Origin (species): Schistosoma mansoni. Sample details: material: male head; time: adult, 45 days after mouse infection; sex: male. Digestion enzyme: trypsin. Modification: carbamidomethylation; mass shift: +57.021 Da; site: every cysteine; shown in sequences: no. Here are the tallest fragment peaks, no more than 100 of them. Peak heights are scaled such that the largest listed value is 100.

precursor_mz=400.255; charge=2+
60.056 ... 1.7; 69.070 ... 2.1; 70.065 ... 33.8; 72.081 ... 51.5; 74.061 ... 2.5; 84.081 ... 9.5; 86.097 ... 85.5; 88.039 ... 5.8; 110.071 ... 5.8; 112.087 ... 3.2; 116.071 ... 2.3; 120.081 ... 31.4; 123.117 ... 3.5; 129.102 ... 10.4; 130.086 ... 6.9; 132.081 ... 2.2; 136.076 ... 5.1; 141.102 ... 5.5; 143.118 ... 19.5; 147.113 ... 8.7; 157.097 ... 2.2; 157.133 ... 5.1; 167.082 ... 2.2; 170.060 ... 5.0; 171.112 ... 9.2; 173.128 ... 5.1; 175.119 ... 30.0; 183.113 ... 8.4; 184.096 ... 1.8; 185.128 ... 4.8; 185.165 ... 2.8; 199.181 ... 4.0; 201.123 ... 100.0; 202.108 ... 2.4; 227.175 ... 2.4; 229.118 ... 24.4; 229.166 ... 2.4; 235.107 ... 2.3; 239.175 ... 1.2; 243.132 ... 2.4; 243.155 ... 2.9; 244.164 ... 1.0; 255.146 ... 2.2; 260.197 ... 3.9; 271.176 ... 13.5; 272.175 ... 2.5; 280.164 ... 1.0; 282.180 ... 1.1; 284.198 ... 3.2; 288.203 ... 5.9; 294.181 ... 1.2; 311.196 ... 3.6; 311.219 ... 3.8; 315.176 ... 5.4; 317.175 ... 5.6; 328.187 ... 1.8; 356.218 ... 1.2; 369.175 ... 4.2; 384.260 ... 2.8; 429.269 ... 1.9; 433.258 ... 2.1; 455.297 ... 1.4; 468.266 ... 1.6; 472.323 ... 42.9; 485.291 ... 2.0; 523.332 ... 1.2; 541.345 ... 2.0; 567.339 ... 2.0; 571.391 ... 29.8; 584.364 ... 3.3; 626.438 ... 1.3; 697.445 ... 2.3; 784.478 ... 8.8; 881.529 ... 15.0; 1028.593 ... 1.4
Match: DLVAILR
How sure: 75%
Measured neutral mass: 798.495 Da
Peak annotations:
mz,ion
201.123,a2
86.097,imm L/I
72.081,imm V
472.323,y4
175.119,y1
571.391,y5
229.118,b2
143.118,internal VA-CO
271.176,y2-NH3
171.112,internal VA
288.203,y2
88.039,a1
157.133,internal AI-CO
185.128,internal AI
199.181,internal IL-CO
112.087,imm R-NH3
284.198,internal LVA
384.260,y3-NH3
227.175,internal IL
328.187,b3
455.297,y4-NH3